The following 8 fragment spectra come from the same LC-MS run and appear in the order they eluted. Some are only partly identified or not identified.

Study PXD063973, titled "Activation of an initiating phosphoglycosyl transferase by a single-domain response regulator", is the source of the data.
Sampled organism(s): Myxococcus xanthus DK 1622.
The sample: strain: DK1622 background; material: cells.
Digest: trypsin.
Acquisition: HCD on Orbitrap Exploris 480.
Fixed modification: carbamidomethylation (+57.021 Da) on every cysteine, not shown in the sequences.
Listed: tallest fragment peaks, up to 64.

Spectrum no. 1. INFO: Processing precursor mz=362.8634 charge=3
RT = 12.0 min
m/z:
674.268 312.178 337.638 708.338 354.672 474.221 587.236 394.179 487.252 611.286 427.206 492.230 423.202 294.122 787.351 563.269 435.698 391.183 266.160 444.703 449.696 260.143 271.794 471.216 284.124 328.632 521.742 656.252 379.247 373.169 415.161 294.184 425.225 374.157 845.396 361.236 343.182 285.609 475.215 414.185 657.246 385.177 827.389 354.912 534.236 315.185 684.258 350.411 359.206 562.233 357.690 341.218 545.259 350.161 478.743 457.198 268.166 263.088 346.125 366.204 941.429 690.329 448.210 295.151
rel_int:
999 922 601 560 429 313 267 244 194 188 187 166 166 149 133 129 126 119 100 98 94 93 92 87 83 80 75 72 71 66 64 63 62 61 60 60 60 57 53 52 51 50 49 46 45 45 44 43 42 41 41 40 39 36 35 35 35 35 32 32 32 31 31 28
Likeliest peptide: IKHPGEMFK
Reliability: 0.99
Next best: none close
Chemical formula: C50H79N13O12S; Calculated monoisotopic mass: 1085.5692 Da; Share of listed intensity explained: 25%; Neutral mass: 1085.568 Da; Order not fixed by the main ion series: G5-E6, F8-K9
Fragment matches:
284.12 → internal-PGE
294.18 → y2
354.67 → y6^2
361.24 → b3-H2O
379.25 → b3
423.20 → y7^2
425.23 → y3
478.74 → y8-NH3^2
487.25 → y8^2
562.23 → internal-PGEMF
611.29 → y5
690.33 → y6-H2O
708.34 → y6
827.39 → y7-H2O
845.40 → y7
Likely interfering peptide: KMMTATLSCDHR/4 at m/z 363.42, with b2 260.14, y2 312.18, b3 391.18, y3 427.21, b4 492.23, b5 563.27, y4 587.24, y5 674.27, y6 787.35

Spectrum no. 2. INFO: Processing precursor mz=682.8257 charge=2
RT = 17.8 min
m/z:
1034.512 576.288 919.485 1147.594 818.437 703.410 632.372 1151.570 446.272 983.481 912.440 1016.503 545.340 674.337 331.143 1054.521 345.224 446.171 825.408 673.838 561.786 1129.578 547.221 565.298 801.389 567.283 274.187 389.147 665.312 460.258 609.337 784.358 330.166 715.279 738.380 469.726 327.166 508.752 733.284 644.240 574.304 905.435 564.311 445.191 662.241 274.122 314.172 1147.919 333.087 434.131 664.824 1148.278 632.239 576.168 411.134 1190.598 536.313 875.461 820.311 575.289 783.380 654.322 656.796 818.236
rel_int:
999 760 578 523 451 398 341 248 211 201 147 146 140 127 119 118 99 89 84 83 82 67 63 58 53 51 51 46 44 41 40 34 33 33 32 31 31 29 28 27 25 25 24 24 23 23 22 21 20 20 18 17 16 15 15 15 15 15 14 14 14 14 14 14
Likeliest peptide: GCLDTDASVTAVR
Reliability: 0.99
Next best: none close
Chemical formula: C54H93N17O22S; Calculated monoisotopic mass: 1363.6402 Da; Share of listed intensity explained: 64%; Neutral mass: 1363.637 Da; Order not fixed by the main ion series: V12-R13
Fragment matches:
274.12 → internal-CL
274.19 → y2
330.17 → internal-LDT
331.14 → b3
345.22 → y3
389.15 → internal-CLD
445.19 → internal-LDTD
446.17 → b4
446.27 → y4
508.75 → y10-H2O^2
545.34 → y5
547.22 → b5
565.30 → y11-H2O^2
574.30 → y11^2
632.37 → y6
644.24 → b6-H2O
654.32 → y12^2
662.24 → b6
703.41 → y7
733.28 → b7
818.44 → y8
820.31 → b8
919.49 → y9
1016.50 → y10-H2O
1034.51 → y10
1129.58 → y11-H2O
1147.59 → y11
Likely interfering peptide: TIPAASSEYTVAR/2 at m/z 683.35, with y5 609.34, y6 738.38, y7 825.41, y8 912.44, y9 983.48, y10 1054.52, y11 1151.57

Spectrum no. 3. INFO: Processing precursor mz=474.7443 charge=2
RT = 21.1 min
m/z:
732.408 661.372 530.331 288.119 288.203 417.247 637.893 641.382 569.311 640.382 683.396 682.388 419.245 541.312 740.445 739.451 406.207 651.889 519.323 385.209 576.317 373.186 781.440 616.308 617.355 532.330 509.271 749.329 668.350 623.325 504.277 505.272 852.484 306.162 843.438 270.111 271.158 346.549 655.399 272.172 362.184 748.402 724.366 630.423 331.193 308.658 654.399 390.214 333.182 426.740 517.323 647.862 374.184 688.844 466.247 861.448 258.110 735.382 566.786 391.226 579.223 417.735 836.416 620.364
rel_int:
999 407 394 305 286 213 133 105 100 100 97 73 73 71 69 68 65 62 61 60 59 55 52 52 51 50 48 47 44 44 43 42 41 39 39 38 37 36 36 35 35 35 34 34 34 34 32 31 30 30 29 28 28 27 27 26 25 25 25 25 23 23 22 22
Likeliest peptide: SEAMIELR
Reliability: 0.99
Next best: none close
Chemical formula: C39H69N11O14S; Calculated monoisotopic mass: 947.4746 Da; Share of listed intensity explained: 52%; Neutral mass: 947.474 Da; Order not fixed by the main ion series: L7-R8
Fragment matches:
270.11 → b3-H2O
288.12 → b3
288.20 → y2
331.19 → y5^2
417.25 → y3
530.33 → y4
661.37 → y5
732.41 → y6
843.44 → y7-H2O
861.45 → y7
Likely interfering peptide: TDRPVLVVRPPAT/3 at m/z 474.28, with b3 373.19, y4 385.21, y5 541.31, y6 640.38, b6 682.39, y7 739.45

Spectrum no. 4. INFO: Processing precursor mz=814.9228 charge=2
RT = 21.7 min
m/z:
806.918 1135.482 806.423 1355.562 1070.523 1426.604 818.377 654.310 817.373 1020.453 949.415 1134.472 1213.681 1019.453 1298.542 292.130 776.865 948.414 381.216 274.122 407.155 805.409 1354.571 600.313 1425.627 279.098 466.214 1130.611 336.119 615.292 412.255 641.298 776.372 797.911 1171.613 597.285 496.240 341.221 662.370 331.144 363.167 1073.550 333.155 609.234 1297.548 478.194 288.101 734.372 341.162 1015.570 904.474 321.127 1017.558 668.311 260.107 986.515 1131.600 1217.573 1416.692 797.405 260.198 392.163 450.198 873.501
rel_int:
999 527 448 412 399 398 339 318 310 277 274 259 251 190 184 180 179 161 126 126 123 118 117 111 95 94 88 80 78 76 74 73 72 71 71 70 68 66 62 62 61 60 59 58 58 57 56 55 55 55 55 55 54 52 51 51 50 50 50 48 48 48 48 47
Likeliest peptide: IINAFPADEQQQVR
Reliability: 0.60
Next best: none close
Neutral mass: 1627.831 Da
Fragment matches:
341.22 → b3
412.26 → b4
806.42 → prec-NH3^2
1070.52 → y9
1217.57 → y10
Likely interfering peptide: AMAGYDAMYGTDYAK/2 at m/z 814.34, with b3 274.12, b4 331.14, y3 381.22, y4 496.24, y5 597.29, b6 609.23, y6 654.31, y7 817.37, y8 948.41, y9 1019.45, y10 1134.47, y11 1297.55

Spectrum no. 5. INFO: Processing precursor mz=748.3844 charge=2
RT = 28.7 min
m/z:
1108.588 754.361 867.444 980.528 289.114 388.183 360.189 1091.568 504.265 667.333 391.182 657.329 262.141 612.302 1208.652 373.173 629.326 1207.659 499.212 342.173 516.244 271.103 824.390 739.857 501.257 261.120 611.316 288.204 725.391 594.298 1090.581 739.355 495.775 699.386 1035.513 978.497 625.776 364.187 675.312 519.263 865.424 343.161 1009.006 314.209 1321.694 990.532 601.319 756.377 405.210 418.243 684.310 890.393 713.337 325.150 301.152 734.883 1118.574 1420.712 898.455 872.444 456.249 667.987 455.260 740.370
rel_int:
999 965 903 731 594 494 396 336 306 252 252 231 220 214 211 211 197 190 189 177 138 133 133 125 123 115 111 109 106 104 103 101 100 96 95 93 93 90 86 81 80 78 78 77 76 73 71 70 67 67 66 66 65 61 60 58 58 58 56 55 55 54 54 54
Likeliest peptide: SSNVQLISYIEDK
Reliability: 0.99
Next best: none close
Chemical formula: C65H106N16O24; Calculated monoisotopic mass: 1494.7566 Da; Share of listed intensity explained: 73%; Neutral mass: 1494.754 Da; Order not fixed by the main ion series: D12-K13
Fragment matches:
261.12 → a3
262.14 → y2
271.10 → b3-H2O
289.11 → b3
301.15 → internal-SNV
314.21 → internal-LIS
360.19 → a4
364.19 → internal-ISY
373.17 → y3-H2O
388.18 → b4
391.18 → y3
455.26 → internal-NVQL
499.21 → b5-NH3
504.27 → y4
516.24 → b5
611.32 → b6-H2O
612.30 → b6-NH3
629.33 → b6
667.33 → y5
754.36 → y6
867.44 → y7
980.53 → y8
1090.58 → y9-H2O
1091.57 → y9-NH3
1108.59 → y9
1207.66 → y10
1208.65 → y10+i
1321.69 → y11

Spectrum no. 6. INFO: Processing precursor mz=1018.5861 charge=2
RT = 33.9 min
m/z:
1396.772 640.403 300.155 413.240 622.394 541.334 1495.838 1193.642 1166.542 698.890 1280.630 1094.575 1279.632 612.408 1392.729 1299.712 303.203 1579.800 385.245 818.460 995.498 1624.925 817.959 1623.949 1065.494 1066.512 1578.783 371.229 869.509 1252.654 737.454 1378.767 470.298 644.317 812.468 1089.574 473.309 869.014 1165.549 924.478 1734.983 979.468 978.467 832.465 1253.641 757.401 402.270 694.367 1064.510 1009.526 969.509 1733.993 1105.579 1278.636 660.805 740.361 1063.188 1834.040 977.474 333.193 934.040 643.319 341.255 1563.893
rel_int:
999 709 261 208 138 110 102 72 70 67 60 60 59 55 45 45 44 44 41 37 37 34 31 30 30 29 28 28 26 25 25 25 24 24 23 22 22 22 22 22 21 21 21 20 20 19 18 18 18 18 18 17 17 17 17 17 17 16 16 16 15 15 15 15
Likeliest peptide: AVEIKVPPLGESITEAVVGK
Reliability: 0.90
Next best: none close
Chemical formula: C92H158N22O29; Calculated monoisotopic mass: 2035.1565 Da; Share of listed intensity explained: 76%; Neutral mass: 2035.158 Da; Order not fixed by the main ion series: A1-E3, P8-L9, G10-E15, V18-K20
Fragment matches:
300.16 → b3
303.20 → y3
341.26 → internal-IKV
371.23 → internal-EIK
385.25 → y4-NH3
402.27 → y4
413.24 → b4
470.30 → internal-VEIK
473.31 → y5
541.33 → b5
612.41 → a6
622.39 → b6-H2O
640.40 → b6
698.89 → y14^2
737.45 → b7
812.47 → y16^2
817.96 → b16^2
818.46 → b16^2+i
869.01 → y17^2
869.51 → y17^2+i
1089.57 → y11
1299.71 → y13
1378.77 → y14-H2O
1396.77 → y14
1495.84 → y15
1623.95 → y16
1733.99 → b17
1734.98 → b17+i
Likely interfering peptide: INTQWLLTSGTTEANAWK/2 at m/z 1017.52, with y2 333.19, b5 643.32, y9 977.47, y11 1165.55, y12 1278.64

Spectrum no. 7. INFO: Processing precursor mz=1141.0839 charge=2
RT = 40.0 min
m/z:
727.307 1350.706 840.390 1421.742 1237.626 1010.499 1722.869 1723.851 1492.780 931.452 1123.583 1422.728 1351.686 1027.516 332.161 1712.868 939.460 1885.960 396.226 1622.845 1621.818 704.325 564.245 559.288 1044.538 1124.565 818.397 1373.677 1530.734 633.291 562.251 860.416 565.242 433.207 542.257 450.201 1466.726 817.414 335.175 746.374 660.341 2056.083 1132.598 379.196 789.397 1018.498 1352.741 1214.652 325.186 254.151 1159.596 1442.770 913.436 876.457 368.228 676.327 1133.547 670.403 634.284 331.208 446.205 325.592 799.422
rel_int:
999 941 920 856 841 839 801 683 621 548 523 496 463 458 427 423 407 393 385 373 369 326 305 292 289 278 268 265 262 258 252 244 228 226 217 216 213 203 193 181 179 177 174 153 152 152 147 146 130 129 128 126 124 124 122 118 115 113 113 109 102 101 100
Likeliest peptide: LNPAYTEAALNLAVIYNDMGK
Reliability: 0.99
Next best: none close
Chemical formula: C102H161N25O32S; Calculated monoisotopic mass: 2280.1460 Da; Share of listed intensity explained: 65%; Neutral mass: 2280.153 Da; Order not fixed by the main ion series: L1-N2, M19-K21
Fragment matches:
325.19 → b3
332.16 → internal-PAY
335.18 → y3
368.23 → a4
379.20 → b4-NH3
396.23 → b4
433.21 → internal-PAYT
446.21 → internal-NPAY
450.20 → y4
542.26 → b5-NH3
559.29 → b5
562.25 → internal-PAYTE
564.25 → y5
633.29 → internal-PAYTEA
660.34 → b6
727.31 → y6
840.39 → y7
860.42 → b8
913.44 → b9-H2O
931.45 → b9
939.46 → y8
1010.50 → y9
1027.52 → y19^2
1044.54 → b10
1123.58 → y10
1237.63 → y11
1350.71 → y12
1421.74 → y13
1492.78 → y14
1621.82 → y15
1722.87 → y16

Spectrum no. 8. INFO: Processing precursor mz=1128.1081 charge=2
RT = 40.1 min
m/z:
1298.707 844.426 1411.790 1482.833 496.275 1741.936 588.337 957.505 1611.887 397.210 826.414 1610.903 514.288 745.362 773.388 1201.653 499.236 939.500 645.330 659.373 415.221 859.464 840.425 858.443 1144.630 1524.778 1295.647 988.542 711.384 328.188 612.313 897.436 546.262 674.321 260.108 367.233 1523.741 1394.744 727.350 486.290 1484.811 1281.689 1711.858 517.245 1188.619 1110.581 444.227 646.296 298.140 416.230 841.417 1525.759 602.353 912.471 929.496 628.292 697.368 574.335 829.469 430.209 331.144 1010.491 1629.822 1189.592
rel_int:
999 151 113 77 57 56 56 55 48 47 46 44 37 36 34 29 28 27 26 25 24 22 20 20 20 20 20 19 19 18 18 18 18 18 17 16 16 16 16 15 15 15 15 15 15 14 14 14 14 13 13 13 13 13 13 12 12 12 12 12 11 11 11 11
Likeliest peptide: VVESVMQAIPGGVEATLANTLR
Reliability: 0.99
Next best: none close
Chemical formula: C97H167N27O32S; Calculated monoisotopic mass: 2254.1991 Da; Share of listed intensity explained: 73%; Neutral mass: 2254.202 Da; Order not fixed by the main ion series: V1-E3, G12-V13, E14-L17, A18-R22
Fragment matches:
260.11 → internal-MQ
328.19 → b3
331.14 → internal-MQA
397.21 → b4-H2O
415.22 → b4
444.23 → internal-MQAI
486.29 → a5
496.28 → b5-H2O
514.29 → b5
574.34 → y5
645.33 → b6
773.39 → b7
826.41 → b8-H2O
844.43 → b8
939.50 → b9-H2O
957.51 → b9
988.54 → y9
1144.63 → y11
1201.65 → y12
1281.69 → y13-NH3
1298.71 → y13
1411.79 → y14
1482.83 → y15
1610.90 → y16
1741.94 → y17